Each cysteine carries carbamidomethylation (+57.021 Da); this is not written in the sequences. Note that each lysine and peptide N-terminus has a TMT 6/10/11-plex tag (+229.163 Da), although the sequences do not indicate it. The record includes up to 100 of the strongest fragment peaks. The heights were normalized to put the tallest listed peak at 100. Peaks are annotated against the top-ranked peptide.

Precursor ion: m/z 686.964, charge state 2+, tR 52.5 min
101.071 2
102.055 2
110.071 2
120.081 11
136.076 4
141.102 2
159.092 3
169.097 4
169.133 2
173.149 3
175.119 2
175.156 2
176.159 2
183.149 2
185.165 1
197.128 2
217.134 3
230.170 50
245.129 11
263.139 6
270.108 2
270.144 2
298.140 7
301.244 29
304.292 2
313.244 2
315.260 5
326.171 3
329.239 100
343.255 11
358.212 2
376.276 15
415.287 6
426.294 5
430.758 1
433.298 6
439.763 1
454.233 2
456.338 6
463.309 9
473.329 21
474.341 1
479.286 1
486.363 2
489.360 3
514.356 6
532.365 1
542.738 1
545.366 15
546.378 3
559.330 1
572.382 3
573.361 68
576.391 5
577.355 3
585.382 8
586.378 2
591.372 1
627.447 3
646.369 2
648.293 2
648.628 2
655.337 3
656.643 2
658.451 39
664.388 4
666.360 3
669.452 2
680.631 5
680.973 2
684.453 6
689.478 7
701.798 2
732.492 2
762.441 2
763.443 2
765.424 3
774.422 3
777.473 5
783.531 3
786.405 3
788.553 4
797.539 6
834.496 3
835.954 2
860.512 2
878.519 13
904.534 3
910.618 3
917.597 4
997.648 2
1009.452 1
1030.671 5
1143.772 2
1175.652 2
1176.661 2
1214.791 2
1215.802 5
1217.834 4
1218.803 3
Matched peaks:
m/z 230.170: intact tag
m/z 376.276: y1
m/z 343.255: b1
m/z 463.309: y2
m/z 585.382: b3
m/z 689.478: y4
m/z 797.539: b5
m/z 456.338: b2
m/z 684.453: b4
m/z 1030.671: y7
m/z 576.391: y3
m/z 315.260: a1
m/z 788.553: y5
m/z 917.597: y6
m/z 910.618: b6
m/z 102.055: imm(E)
m/z 997.648: b7
Best candidate: LLEVLISK (fairly high)
PTMs: only the fixed ones; Matched intensity: 23%; Bond coverage: 7 of 7; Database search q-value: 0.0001

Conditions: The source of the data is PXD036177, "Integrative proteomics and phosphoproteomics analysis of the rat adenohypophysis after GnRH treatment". The biological source of the sample is Rattus norvegicus. Conditions of this sample: material: adenohypophysis; multiplexed conditions: negative control and GnRH (gonadorelin) treated. The digestion used trypsin. Instrument used: Q Exactive HF. Fragmentation used: HCD.